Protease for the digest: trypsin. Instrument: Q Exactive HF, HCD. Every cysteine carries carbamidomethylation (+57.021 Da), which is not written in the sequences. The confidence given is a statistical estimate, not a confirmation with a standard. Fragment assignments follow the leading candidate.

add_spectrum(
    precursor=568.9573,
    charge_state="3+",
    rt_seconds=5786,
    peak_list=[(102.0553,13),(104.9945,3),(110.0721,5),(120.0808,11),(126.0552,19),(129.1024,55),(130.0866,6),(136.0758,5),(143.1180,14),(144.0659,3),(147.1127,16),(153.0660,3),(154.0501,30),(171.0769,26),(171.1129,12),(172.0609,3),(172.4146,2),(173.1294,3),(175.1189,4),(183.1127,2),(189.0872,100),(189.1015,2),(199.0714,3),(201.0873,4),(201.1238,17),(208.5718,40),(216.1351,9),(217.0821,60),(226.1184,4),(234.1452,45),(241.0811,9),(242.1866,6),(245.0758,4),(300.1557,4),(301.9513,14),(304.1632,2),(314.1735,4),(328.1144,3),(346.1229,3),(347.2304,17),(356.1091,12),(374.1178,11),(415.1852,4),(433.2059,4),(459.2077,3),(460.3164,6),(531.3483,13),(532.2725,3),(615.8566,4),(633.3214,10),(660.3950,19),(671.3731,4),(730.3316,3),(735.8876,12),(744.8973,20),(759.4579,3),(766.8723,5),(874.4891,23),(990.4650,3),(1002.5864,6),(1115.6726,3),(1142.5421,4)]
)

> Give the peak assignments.
147.1127 is y1+, 234.1452 is y2+, 347.2304 is y3+, 460.3164 is y4+, 531.3483 is y5+, 660.3950 is y6+, 759.4579 is y7+, 874.4891 is y8+, 1002.5864 is y9+, 1115.6726 is y10+, 615.8566 is y11++, 744.8973 is y13++, 217.0821 is b2+, 346.1229 is b3+, 129.1024 is y1-H2O+, 130.0866 is y1-NH3+, 216.1351 is y2-H2O+, 671.3731 is y12-H2O++, 735.8876 is y13-H2O++, 199.0714 is b2-H2O+, 328.1144 is b3-H2O+, 189.0872 is a2+, 173.1294 is int LS-CO, 183.1127 is int LS-H2O, 201.0873 is int EA, 201.1238 is int LS, 242.1866 is int LK, 245.0758 is int ED, 314.1735 is int EAL, 356.1091 is int EED-H2O, 374.1178 is int EED, 415.1852 is int DVEA, 102.0553 is imm(E)

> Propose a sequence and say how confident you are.
1. SEEEDLKDVEALLSK | very high, 99%
Probable co-eluting peptide: VAEAVDKDELTVEER, charge 3, m/z 568.29; its peaks: 171.1129 is b2+, 175.1189 is y1+, 300.1557 is b3+, 304.1632 is y2+, 433.2059 is y3+, 532.2725 is y4+, 633.3214 is y5+